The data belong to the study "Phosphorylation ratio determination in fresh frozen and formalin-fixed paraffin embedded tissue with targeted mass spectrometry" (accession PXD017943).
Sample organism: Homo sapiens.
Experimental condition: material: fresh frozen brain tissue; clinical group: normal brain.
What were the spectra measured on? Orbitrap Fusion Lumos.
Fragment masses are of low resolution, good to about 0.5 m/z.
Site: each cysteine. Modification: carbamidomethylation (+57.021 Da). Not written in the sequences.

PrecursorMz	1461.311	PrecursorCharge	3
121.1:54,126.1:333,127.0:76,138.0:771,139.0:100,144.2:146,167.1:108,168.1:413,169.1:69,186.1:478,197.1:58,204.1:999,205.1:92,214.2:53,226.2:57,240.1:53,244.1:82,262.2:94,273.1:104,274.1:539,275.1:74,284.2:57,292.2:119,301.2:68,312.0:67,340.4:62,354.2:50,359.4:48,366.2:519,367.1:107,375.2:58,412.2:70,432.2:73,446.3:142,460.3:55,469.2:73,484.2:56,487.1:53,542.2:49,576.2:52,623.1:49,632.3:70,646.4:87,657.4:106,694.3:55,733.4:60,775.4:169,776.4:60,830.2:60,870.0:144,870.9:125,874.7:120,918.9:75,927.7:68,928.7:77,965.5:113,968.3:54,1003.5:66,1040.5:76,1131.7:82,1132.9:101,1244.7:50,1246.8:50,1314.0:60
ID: not identified
Measured neutral mass: 4380.911 Da